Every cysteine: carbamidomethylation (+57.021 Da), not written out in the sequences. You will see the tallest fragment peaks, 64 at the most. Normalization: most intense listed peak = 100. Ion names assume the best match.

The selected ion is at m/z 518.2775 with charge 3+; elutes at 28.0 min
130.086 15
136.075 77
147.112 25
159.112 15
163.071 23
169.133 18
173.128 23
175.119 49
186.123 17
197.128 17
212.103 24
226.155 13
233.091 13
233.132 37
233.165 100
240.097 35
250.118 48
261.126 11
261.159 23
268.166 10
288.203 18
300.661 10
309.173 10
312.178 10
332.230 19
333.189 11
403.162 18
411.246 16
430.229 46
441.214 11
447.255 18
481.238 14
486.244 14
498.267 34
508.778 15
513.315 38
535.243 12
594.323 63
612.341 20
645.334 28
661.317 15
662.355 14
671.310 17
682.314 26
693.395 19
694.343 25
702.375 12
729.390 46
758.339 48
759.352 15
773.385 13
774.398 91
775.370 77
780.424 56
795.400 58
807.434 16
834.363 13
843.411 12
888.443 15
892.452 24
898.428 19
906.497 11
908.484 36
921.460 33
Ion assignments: 130.086 -> y1-NH3 | 147.112 -> y1 | 226.155 -> b2 | 332.230 -> y3 | 430.229 -> y4-NH3 | 447.255 -> y4 | 481.238 -> b5-NH3 | 498.267 -> b5 | 594.323 -> y5 | 645.334 -> b6 | 693.395 -> y6 | 780.424 -> y7 | 908.484 -> y8
Candidate peptides:
1) KPTGNFQSVFDGKK [very strong, 99%]
PTMs: none
Formula: C70H109N19O21
Bond coverage: 9 of 13
Order not fixed by the main ion series: K1-P2, T3-N5, G12-K13

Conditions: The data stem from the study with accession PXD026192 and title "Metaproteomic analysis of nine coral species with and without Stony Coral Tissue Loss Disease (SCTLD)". Conditions of this sample: organism: Dichocoenia stokesii; material: coral nubbin (tissue with skeleton). Peptides were produced with trypsin as the protease. MS/MS acquired on Orbitrap Fusion Lumos.